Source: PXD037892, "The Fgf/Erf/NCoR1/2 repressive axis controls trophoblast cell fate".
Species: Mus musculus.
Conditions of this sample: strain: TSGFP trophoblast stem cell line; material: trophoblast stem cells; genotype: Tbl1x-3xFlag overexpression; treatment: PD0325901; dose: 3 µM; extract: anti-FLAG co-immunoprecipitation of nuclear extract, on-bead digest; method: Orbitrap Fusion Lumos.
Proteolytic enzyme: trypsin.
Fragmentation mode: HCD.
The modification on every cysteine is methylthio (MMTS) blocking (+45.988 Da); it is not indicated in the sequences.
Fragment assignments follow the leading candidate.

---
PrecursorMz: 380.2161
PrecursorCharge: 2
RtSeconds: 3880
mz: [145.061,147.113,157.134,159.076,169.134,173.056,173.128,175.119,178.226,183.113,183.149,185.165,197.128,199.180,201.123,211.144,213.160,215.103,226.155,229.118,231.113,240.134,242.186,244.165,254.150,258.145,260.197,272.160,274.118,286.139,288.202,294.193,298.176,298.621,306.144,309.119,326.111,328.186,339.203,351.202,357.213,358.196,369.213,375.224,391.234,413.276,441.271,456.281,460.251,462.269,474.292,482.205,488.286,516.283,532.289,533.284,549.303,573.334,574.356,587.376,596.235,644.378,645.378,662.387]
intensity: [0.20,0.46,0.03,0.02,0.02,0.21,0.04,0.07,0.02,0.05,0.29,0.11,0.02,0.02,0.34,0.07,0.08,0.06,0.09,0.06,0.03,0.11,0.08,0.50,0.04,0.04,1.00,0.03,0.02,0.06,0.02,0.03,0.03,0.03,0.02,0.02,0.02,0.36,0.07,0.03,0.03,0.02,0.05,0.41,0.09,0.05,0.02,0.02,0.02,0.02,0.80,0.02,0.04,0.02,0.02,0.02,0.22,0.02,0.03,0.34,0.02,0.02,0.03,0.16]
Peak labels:
  147.113 y1 +K
  260.197 y2 +I
  375.224 y3 +D
  474.292 y4 +V
  587.376 y5 +I
  294.193 y5^2+
  173.056 b2 +GD
  286.139 b3 +I
  242.186 y2-H2O
  357.213 y3-H2O
  358.196 y3-NH3
  456.281 y4-H2O
  145.061 a2
  258.145 a3
  185.165 int IV-CO
  201.123 int DI-CO
  213.160 int IV
  215.103 int VD
  229.118 int DI
  328.186 int DIV
  441.271 int IVDI
Putative peptide: GDIVDIK
Est. probability: 0.98
Calculated monoisotopic mass: 758.4174 Da; Error: +0.3 ppm; Organism: Mus musculus; Precursor neutral mass: 758.418 Da; Stretches of unproven order: G1-D2